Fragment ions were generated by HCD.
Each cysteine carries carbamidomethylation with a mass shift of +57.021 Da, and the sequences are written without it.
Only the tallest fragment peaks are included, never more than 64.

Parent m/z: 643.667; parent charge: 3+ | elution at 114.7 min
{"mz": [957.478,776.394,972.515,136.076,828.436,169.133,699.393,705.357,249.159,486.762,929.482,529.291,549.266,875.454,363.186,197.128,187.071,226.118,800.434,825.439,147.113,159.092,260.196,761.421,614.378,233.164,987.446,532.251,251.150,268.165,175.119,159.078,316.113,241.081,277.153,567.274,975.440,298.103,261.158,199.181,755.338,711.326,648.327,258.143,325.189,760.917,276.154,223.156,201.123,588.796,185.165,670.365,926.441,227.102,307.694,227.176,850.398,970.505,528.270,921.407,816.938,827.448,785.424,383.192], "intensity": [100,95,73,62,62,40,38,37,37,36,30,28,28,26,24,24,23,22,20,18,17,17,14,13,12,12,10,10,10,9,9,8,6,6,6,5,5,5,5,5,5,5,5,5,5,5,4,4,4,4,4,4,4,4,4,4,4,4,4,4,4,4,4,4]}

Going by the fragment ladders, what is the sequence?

Converting the precursor at m/z 643.667 (3+) to neutral mass gives 1927.979 Da.

The y series is read from the C-terminus and starts from water plus a proton (19.018):
y1 147.113: +128.095 = K
y2 276.154: +129.041 = E
y3 363.186: +87.032 = S
y4 549.266: +186.080 = W
y5 648.327: +99.061 = V
y6 705.357: +57.030 = G
y7 776.394: +71.037 = A
y8 875.454: +99.060 = V
y9 972.515: +97.061 = P
Last y ion to whole peptide (MH+): 956.47 = a gap (residues unknown)

b series read N-terminus first; origin at a proton (1.007):
b? 529.291: +528.284 = a gap (residues unknown)
b? 699.393: +170.102 = a gap that fits A + V, or G + L/I (order open)
b? 828.436: +129.043 = E
b? 957.478: +129.042 = E

The steps fix (528.284 Da)(170.102 Da)EEPVAGVWSEK, where a mass stands for residues that they leave open.

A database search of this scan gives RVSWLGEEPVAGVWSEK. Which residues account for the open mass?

Gap 528.284 -> RVSW (528.281)
Gap 170.102 -> LG (170.106)
Whole peptide: calculated 1927.979 Da, measured 1927.979.

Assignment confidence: very strong
Marked peaks: y1 (147.113), int. GE-CO (159.078), imm W (159.092), int. PV-CO (169.133), int. GE (187.071), int. PV (197.128), int. EP (227.102), y2-H2O (258.143), int. PVA (268.165), y2 (276.154), int. GEE-H2O (298.103), int. GEE (316.113), int. PVAG (325.189), y3 (363.186), y9²⁺ (486.762), b4 (529.291), y4 (549.266), y5 (648.327), b6 (699.393), y6 (705.357), y7 (776.394), b7 (828.436), y8 (875.454), a8 (929.482), b8 (957.478), y9 (972.515)